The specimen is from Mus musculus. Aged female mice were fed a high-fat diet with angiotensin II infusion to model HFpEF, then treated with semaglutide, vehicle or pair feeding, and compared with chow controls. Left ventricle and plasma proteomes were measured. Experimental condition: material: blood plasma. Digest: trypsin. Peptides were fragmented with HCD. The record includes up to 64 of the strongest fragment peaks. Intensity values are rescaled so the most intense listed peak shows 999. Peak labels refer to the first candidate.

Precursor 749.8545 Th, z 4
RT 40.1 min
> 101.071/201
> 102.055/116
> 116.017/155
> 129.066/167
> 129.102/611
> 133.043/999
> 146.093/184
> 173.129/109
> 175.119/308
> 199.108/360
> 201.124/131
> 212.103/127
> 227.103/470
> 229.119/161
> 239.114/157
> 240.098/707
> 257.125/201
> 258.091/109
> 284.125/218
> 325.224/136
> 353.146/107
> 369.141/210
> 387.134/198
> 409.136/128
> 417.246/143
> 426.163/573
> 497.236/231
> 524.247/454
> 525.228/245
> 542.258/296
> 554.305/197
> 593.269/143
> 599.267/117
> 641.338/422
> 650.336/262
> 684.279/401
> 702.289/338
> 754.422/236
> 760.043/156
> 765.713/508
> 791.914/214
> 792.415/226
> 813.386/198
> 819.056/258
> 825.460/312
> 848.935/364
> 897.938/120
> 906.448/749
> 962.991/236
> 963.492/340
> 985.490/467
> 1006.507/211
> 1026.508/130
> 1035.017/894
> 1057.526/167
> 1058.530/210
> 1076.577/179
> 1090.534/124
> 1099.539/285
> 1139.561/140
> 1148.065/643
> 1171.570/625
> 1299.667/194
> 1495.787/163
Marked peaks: {"101.07": "a1", "102.06": "Imm-E", "133.04": "Imm-C(cam)", "173.13": "int. SI-CO", "175.12": "y1", "199.11": "int. PE-CO", "201.12": "int. SI", "227.10": "int. PE", "229.12": "int. ID", "239.11": "b2-H2O", "240.10": "b2-NH3", "257.13": "b2", "258.09": "int. C(cam)P", "284.13": "int. PEG", "325.22": "int. PVK", "369.14": "b3-NH3", "387.13": "int. C(cam)PE", "417.25": "y3", "426.16": "b4-NH3", "524.25": "b5-H2O", "525.23": "b5-NH3", "542.26": "b5", "554.31": "y4", "599.27": "int. PEGSID", "641.34": "y5", "650.34": "y10²⁺", "684.28": "b6-H2O", "702.29": "b6", "754.42": "y6", "765.71": "y20³⁺", "791.91": "y13²⁺", "792.42": "y13²⁺ 13C", "819.06": "y21³⁺", "825.46": "y7", "848.94": "y14²⁺", "897.94": "y15-NH3²⁺", "906.45": "y15²⁺", "962.99": "y16²⁺", "963.49": "y16²⁺ 13C", "985.49": "y8", "1006.51": "y17²⁺", "1026.51": "y18-NH3²⁺", "1035.02": "y18²⁺", "1090.53": "y19-H2O²⁺", "1099.54": "y19²⁺", "1139.56": "y20-NH3²⁺", "1148.07": "y20²⁺", "1171.57": "y9", "1299.67": "y10", "1495.79": "y12"}
Sequences that fit: {"QQEGVC(cam)PEGSIDNSPVKWC(cam)ALSHLER": "near certain, 99%"}
Mods: carbamidomethylation on C6 and carbamidomethylation on C19
Molecular formula: C126H198N38O43S2
Error: -0.9 ppm
Share of listed intensity explained: 85%
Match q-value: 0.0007
Taxon: Mus musculus
Precursor neutral mass: 2995.389 Da
Termini: one end was not made by the enzyme
Order taken from the database: E3-V5, P15-V16, L24-E25